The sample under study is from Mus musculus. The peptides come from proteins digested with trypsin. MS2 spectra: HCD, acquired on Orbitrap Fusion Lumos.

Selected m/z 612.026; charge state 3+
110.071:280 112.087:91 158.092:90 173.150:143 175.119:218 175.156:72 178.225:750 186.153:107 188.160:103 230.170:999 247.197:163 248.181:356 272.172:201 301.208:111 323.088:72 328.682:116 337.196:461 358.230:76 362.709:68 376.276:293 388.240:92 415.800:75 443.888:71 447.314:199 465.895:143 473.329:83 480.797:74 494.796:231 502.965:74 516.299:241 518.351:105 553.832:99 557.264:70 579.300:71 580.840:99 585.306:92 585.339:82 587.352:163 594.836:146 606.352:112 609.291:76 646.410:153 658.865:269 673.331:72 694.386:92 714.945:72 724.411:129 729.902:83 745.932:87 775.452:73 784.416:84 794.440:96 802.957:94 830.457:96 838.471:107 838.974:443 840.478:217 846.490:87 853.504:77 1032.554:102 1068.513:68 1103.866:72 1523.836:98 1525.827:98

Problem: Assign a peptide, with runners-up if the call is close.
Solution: (tmt)-NTK(tmt)GEAEQAAK(tmt), secure

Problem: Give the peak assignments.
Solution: [(376.276, "y1"), (447.314, "y2"), (518.351, "y3"), (646.410, "y4"), (775.452, "y5"), (846.490, "y6"), (1032.554, "y8"), (745.932, "y10++"), (494.796, "b5++"), (594.836, "b7++"), (658.865, "b8++"), (694.386, "b9++"), (729.902, "b10++"), (606.352, "p-NH3+++"), (230.170, "cleaved tag")]